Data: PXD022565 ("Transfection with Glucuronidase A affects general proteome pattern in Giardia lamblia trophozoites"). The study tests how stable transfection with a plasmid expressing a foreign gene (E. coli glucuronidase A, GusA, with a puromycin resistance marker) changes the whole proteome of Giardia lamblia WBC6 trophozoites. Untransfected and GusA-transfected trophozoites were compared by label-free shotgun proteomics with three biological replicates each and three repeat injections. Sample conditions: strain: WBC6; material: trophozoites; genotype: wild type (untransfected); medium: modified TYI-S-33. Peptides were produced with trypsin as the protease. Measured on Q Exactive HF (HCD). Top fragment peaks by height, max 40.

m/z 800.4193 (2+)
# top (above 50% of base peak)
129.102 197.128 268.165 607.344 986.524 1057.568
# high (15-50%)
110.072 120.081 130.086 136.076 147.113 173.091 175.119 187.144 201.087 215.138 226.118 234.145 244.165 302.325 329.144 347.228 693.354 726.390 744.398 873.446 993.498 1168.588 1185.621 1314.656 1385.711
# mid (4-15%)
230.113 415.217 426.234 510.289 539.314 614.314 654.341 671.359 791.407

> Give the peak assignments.
110.072 (Imm-H), 129.102 (y1-H2O), 130.086 (y1-NH3), 136.076 (Imm-Y), 147.113 (y1), 173.091 (TA internal), 187.144 (a2), 197.128 (b2-H2O), 201.087 (AE internal), 215.138 (b2), 234.145 (y2), 268.165 (b3-H2O), 329.144 (AEQ internal), 347.228 (y3), 415.217 (b4), 510.289 (y4), 607.344 (y5), 614.314 (b6), 693.354 (y12++), 726.390 (y6-H2O), 744.398 (y6), 791.407 (prec-H2O++), 873.446 (y7), 986.524 (y8), 993.498 (b9), 1057.568 (y9), 1168.588 (y10-NH3), 1185.621 (y10), 1314.656 (y11), 1385.711 (y12)

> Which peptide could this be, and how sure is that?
{"LTAEQALEHPYLSK": "near certain"}

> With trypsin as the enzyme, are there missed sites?
No site was missed.

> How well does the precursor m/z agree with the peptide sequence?
Theoretical m/z = 800.4225, thus error = -4.0 ppm.

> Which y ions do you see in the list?
y1, y2, y3, y4, y5, y6, y7, y8, y9, y10, y11 and y12.

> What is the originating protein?
Mitogen-activated protein kinase (QR46_3126, A0A132NS91), residues 295 to 308.